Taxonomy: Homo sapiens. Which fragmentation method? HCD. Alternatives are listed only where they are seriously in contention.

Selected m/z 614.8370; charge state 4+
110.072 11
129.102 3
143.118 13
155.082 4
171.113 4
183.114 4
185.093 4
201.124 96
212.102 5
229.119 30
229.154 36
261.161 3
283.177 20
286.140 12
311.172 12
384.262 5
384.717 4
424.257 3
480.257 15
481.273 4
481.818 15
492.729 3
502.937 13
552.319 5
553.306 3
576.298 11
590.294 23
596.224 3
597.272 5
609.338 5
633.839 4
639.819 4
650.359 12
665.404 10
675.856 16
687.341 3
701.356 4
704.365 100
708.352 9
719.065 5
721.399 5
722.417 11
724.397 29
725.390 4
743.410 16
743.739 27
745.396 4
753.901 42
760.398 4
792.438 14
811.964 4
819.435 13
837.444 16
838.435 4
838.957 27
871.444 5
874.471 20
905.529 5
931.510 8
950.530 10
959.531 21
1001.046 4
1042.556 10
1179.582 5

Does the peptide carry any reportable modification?
No, nothing to report.

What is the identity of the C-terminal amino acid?
Leucine or isoleucine [L/I].

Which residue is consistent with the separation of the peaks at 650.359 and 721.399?
The match is alanine (A): gap 71.040, residue mass 71.037.

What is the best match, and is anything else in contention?
DLGPGVGLAGLVGGGGHHLAAGLGGHPL
Estimated probability: 0.99
Could also be: none in contention

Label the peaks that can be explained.
110.072 -> imm H; 143.118 -> int. LG-CO; 155.082 -> int. GP; 171.113 -> int. LG; 201.124 -> a2; 212.102 -> int. GPG; 229.119 -> b2; 229.154 -> y2; 286.140 -> b3; 311.172 -> int. GPGV; 424.257 -> int. PGVGL; 480.257 -> y5; 502.937 -> y17^3+; 650.359 -> y7; 675.856 -> y15^2+; 704.365 -> y16^2+; 721.399 -> y8; 724.397 -> y25^3+; 743.410 -> y26^3+; 743.739 -> y26^3+ iso1; 753.901 -> y17^2+; 792.438 -> y9; 819.435 -> b10-H2O; 837.444 -> b10; 838.957 -> y19^2+; 874.471 -> y20^2+; 905.529 -> y10; 950.530 -> b11; 959.531 -> y22^2+